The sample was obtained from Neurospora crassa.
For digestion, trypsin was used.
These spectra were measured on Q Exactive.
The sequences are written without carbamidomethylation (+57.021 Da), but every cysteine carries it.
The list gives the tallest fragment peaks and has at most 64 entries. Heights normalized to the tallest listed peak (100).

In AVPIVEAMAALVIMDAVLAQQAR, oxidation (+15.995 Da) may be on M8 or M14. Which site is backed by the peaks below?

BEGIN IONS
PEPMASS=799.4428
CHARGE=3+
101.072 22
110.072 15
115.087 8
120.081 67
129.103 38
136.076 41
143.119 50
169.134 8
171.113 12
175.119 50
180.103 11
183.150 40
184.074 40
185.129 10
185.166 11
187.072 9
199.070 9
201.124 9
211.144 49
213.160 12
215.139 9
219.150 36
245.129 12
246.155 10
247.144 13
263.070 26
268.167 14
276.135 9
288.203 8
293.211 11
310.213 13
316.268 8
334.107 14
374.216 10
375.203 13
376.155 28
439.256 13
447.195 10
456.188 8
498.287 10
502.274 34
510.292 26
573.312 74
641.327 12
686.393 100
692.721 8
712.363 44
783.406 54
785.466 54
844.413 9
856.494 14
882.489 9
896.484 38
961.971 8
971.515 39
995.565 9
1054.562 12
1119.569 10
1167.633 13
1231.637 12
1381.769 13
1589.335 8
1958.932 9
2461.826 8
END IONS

On the basis of b9 at 882.489 and y11 at 1231.637, the site that fits is M14, not M8. Result: site M14, AVPIVEAMAALVIM(+15.99)DAVLAQQAR.

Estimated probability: 95%
Assigned peaks: 175.119 is y1, 246.155 is y2, 374.216 is y3, 502.274 is y4, 573.312 is y5, 686.393 is y6, 785.466 is y7, 856.494 is y8, 971.515 is y9, 1231.637 is y11, 171.113 is b2, 268.167 is b3, 882.489 is b9, 1054.562 is y10-CH4SO, 143.119 is a2, 310.213 is VPI internal, 334.107 is M(+15.99)DA internal, 376.155 is IM(+15.99)D internal, 439.256 is PIVE internal, 447.195 is IM(+15.99)DA internal, 510.292 is PIVEA internal, 101.072 is Q immonium